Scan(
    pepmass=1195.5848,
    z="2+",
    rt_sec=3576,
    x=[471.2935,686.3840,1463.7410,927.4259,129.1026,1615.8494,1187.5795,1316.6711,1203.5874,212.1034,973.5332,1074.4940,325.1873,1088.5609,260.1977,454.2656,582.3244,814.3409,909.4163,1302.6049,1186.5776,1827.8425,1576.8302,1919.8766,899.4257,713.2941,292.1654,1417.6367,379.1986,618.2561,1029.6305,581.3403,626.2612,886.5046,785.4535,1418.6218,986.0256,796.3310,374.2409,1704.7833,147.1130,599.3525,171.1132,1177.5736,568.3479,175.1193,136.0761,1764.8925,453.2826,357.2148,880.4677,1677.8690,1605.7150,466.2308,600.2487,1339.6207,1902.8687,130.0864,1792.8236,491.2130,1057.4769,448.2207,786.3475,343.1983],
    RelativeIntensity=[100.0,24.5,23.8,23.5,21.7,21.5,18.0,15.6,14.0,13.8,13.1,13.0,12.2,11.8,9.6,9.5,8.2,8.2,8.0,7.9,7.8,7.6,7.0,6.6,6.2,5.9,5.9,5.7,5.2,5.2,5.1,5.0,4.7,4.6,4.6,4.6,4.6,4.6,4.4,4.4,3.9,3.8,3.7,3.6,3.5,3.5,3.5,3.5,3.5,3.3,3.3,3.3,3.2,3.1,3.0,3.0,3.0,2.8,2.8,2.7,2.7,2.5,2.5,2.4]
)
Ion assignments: 147.1130 is y1 | 260.1977 is y2 | 374.2409 is y3 | 471.2935 is y4 | 599.3525 is y5 | 686.3840 is y6 | 785.4535 is y7 | 886.5046 is y8 | 973.5332 is y9 | 1088.5609 is y10 | 1203.5874 is y11 | 1316.6711 is y12 | 1463.7410 is y13 | 1576.8302 is y14 | 1677.8690 is y15 | 1764.8925 is y16 | 292.1654 is b2 | 379.1986 is b3 | 466.2308 is b4 | 626.2612 is b5 | 713.2941 is b6 | 814.3409 is b7 | 927.4259 is b8 | 1074.4940 is b9 | 1187.5795 is b10 | 1302.6049 is b11 | 1417.6367 is b12 | 1605.7150 is b14 | 1704.7833 is b15 | 1919.8766 is b17 | 129.1026 is y1-H2O | 130.0864 is y1-NH3 | 357.2148 is y3-NH3 | 453.2826 is y4-H2O | 454.2656 is y4-NH3 | 582.3244 is y5-NH3 | 448.2207 is b4-H2O | 796.3310 is b7-H2O | 909.4163 is b8-H2O | 1057.4769 is b9-NH3 | 786.3475 is a7 | 899.4257 is a8 | 1186.5776 is prec-H2O(2+) | 212.1034 is internal-PN | 325.1873 is internal-PNL | 491.2130 is internal-FLDD | 136.0761 is imm. Y
Suggested sequence: KYSSC[Carbamidomethyl]STIFLDDSTVSQPNLK
Reliability: 0.99
Molecular formula: C103H164N26O37S | Error: +3.3 ppm | Backbone bonds with an ion: 19 of 20 | Observed mass: 2389.155 Da

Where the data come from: Organism(s): Homo sapiens. Sample details: material: bladder tissue; method: LC-MS/MS, Q Exactive HF. Digestion enzyme: trypsin. Ion dissociation was performed by HCD.